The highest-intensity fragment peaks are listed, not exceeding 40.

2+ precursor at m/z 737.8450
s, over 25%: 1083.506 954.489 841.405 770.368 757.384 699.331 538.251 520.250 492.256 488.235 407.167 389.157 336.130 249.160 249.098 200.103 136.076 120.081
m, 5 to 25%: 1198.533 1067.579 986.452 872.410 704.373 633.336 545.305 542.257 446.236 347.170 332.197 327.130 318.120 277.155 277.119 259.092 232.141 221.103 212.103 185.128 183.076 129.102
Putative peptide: YLDPNDPDVVD(cam)R - 35%; something unlisted - 65%
Neutral mass: 1473.675 Da
Explained peaks:
347.170: y_2+
446.236: y_3+
545.305: y_4+
757.384: y_6+
872.410: y_7+
986.452: y_8+
1083.506: y_9+
542.257: y_9++
1198.533: y_10+
277.155: b_2+
249.160: a_2+
327.130: int(DPN)
136.076: Imm-Y

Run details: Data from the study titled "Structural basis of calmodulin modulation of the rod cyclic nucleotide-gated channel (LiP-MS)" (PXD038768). Taxon: Bos taurus. Peptides were produced with trypsin as the protease. Spectra were recorded on Orbitrap Exploris 480 using HCD fragmentation.